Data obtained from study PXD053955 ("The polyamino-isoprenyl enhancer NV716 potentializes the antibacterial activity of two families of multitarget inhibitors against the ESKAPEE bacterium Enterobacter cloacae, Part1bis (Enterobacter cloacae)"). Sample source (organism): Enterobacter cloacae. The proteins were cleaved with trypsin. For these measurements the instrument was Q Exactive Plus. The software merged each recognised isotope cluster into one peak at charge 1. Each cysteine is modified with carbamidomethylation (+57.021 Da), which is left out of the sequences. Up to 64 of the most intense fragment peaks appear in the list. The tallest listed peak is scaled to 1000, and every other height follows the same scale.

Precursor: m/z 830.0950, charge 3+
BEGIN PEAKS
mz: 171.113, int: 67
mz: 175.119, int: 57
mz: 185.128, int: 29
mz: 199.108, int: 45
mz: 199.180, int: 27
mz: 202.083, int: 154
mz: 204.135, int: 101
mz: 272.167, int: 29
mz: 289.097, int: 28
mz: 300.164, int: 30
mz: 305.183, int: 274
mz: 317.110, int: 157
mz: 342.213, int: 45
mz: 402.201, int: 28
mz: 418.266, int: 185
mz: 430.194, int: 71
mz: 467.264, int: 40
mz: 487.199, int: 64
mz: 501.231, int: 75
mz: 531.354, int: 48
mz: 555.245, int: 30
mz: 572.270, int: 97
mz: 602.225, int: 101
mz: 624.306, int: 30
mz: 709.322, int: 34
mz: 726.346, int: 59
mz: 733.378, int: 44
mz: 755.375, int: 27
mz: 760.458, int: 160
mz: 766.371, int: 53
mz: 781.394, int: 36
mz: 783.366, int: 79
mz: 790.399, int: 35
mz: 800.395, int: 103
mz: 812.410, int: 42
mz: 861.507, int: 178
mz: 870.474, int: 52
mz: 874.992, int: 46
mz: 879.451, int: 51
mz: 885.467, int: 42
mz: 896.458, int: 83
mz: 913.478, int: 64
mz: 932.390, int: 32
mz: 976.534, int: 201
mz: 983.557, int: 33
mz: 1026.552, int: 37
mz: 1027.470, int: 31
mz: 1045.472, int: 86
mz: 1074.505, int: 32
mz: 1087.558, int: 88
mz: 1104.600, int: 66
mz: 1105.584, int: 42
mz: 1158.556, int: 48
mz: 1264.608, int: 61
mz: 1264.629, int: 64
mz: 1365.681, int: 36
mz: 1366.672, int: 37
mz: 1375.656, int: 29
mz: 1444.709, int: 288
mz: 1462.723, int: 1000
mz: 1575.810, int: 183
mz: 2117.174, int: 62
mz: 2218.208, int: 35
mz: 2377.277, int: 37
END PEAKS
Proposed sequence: NSDIAAK[+43.0058]GILPTCQDTGTAIITGK (90%)
PTMs: carbamylation on K7; Theoretical neutral mass: 2487.2639 Da; Mass error: -0.3 ppm; Share of listed intensity explained: 79%; Cleavages seen: 18 of 23; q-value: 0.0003; Measured neutral mass: 2487.263 Da; Residues the ladder does not order: N1-S2, K7-G8, G17-A19, G23-K24
Peak assignments:
m/z 171.113: int GI
m/z 185.128: int IA
m/z 199.108: int PT
m/z 202.083: b2
m/z 204.135: y2
m/z 289.097: int CQ
m/z 305.183: y3
m/z 317.110: b3
m/z 342.213: int K[+43.0058]GI
m/z 402.201: a4
m/z 418.266: y4
m/z 430.194: b4
m/z 487.199: int PTCQ
m/z 501.231: b5
m/z 531.354: y5
m/z 555.245: b6-NH3
m/z 572.270: b6
m/z 602.225: int PTCQD
m/z 624.306: y12-NH3^2+
m/z 726.346: b7-NH3
m/z 760.458: y8
m/z 783.366: b8-NH3
m/z 800.395: b8
m/z 861.507: y9
m/z 896.458: b9-NH3
m/z 913.478: b9
m/z 976.534: y10
m/z 1026.552: b10
m/z 1087.558: y11-NH3
m/z 1104.600: y11
m/z 1264.629: y12
m/z 1365.681: y13
m/z 1366.672: b13-H2O
m/z 1444.709: y14-H2O
m/z 1462.723: y14
m/z 1575.810: y15